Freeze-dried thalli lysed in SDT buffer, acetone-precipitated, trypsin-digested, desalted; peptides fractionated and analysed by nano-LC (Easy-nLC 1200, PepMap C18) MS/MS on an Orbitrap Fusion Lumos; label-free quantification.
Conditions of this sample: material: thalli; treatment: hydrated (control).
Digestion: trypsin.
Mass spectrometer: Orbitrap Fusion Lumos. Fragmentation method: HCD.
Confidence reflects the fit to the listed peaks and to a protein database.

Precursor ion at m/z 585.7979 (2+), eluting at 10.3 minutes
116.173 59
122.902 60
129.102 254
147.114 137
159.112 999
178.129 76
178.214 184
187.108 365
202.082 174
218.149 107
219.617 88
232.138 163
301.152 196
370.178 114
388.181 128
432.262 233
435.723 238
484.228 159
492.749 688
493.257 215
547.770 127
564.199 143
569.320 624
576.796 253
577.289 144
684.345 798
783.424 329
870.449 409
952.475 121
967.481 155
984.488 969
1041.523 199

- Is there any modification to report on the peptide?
  None to report.

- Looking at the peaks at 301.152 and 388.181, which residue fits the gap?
  The residue mass of serine (S) is 87.032, which matches the gap of 87.029.

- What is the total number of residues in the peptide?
  It contains 11 residues.

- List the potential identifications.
  #1 SVNSVDHSIGR (confidence 99%)

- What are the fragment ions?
  * 159.112 = a(2)
* 187.108 = b(2)
* 202.082 = int. NS
* 232.138 = y(2)
* 301.152 = b(3)
* 370.178 = b(7)++
* 388.181 = b(4)
* 432.262 = y(4)
* 435.723 = y(8)++
* 484.228 = y(9)-NH3++
* 492.749 = y(9)++
* 569.320 = y(5)
* 576.796 = parent-H2O++
* 577.289 = parent-NH3++
* 684.345 = y(6)
* 783.424 = y(7)
* 870.449 = y(8)
* 984.488 = y(9)

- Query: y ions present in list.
  y2, y4, y5, y6, y7, y8 and y9.